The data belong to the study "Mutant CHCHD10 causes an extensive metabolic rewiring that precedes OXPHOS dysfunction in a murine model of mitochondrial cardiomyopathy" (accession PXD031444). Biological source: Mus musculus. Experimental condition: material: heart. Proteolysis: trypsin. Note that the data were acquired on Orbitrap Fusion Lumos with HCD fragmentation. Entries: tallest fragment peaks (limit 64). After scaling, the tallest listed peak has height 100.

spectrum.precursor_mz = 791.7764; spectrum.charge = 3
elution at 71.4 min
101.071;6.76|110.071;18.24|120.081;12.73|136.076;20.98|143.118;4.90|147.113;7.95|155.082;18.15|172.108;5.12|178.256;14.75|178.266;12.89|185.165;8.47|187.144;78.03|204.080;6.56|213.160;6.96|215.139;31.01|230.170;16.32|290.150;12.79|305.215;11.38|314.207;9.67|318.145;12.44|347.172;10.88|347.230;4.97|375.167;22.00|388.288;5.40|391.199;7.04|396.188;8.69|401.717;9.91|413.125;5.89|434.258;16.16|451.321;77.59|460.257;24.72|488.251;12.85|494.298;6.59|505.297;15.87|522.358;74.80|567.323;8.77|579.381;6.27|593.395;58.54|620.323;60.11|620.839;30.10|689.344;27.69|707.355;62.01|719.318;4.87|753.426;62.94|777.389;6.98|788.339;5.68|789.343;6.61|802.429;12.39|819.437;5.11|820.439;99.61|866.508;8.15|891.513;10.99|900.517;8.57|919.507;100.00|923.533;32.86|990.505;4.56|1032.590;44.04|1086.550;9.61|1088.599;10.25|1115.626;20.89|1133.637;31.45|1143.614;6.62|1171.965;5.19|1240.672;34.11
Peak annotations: 451.32 y1; 522.36 y2; 593.40 y3; 753.43 y4; 866.51 y5; 923.53 y6; 1143.61 y8; 1240.67 y9; 620.84 y9²⁺; 434.26 b1; 505.30 b2; 620.32 b3; 707.36 b4; 820.44 b5; 919.51 b6; 1032.59 b7; 1133.64 b8; 689.34 b4-H2O; 802.43 b5-H2O; 1115.63 b8-H2O; 891.51 a6; 155.08 internal PG; 185.17 internal IV-CO; 187.14 internal IT-CO; 213.16 internal IV; 215.14 internal IT; 314.21 internal VIT; 318.15 internal PGY; 375.17 internal PGYG; 391.20 internal GYGL; 488.25 internal PGYGL; 136.08 Imm-Y; 305.22 cleaved tag
Putative IDs:
#1 (+304.21)-EAN(+0.98)SIVITPGYGLC(+57.02)AAK(+304.21)	0.99
PTMs: a TMTpro tag on the N-terminus, deamidation on N3, carbamidomethylation on C14 and a TMTpro tag on K17
Calculated monoisotopic mass: 2372.2907 Da
Mass error: +7.0 ppm
Share of listed intensity explained: 80%
Taxon: Mus musculus